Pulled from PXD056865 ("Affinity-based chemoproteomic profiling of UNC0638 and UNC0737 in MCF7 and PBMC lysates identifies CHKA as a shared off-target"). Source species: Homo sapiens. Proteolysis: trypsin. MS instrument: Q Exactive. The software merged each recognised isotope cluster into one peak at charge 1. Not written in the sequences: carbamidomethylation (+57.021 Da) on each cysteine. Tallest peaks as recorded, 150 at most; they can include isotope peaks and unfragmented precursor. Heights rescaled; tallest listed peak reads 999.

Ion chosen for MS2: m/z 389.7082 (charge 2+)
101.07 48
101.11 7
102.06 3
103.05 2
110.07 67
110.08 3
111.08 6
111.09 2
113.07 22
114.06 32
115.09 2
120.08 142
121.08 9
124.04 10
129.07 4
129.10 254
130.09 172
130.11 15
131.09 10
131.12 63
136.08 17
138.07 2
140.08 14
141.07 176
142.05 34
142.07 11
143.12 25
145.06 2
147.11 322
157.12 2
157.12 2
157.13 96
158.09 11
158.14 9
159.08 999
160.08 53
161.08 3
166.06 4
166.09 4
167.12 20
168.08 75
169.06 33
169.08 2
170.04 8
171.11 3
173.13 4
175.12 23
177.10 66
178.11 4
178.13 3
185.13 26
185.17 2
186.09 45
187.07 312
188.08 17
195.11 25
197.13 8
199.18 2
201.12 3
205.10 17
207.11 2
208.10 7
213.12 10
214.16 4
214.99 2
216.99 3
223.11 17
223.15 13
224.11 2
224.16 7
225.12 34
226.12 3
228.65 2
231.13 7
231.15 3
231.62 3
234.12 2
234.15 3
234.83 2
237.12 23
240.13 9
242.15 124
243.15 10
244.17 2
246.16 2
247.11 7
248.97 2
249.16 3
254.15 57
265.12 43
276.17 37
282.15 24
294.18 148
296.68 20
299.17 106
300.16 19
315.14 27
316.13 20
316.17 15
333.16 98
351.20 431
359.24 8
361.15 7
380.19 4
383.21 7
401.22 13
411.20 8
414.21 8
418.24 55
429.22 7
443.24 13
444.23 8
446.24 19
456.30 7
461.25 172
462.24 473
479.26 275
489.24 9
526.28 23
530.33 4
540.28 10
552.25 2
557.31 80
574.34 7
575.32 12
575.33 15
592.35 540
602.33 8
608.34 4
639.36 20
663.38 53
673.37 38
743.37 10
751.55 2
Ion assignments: 147.11 (y1) | 294.18 (y2) | 351.20 (y3) | 479.26 (y4) | 240.13 (y4(2+)) | 592.35 (y5) | 296.68 (y5(2+)) | 663.38 (y6) | 187.07 (b2) | 300.16 (b3) | 129.10 (y1-H2O) | 130.09 (y1-NH3) | 276.17 (y2-H2O) | 461.25 (y4-H2O) | 462.24 (y4-NH3) | 231.62 (y4-NH3(2+)) | 575.32 (y5-NH3) | 169.06 (b2-H2O) | 282.15 (b3-H2O) | 159.08 (a2) | 157.13 (internal AL-CO) | 158.09 (internal QG-CO) | 177.10 (internal GF-CO) | 185.13 (internal AL) | 186.09 (internal QG) | 205.10 (internal GF) | 214.16 (internal LQ-CO) | 242.15 (internal LQ) | 299.17 (internal LQG) | 333.16 (internal QGF) | 446.24 (internal LQGF) | 101.07 (Q immonium) | 101.11 (K immonium) | 120.08 (F immonium) | 121.08 (F immonium isotope) | 130.11 (y1-H2O isotope) | 131.09 (y1-NH3 isotope) | 158.14 (internal AL-CO isotope) | 160.08 (a2 isotope) | 161.08 (a2 2nd isotope) | 178.11 (internal GF-CO isotope) | 188.08 (b2 isotope) | 243.15 (internal LQ isotope)
Leading candidate: DALQGFK (firm)
PTMs: none | Elemental formula: C35H55N9O11 | Error: -0.3 ppm | Intensity explained: 79% | Cleavages seen: 6 of 6 | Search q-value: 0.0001 | Observed mass: 777.402 Da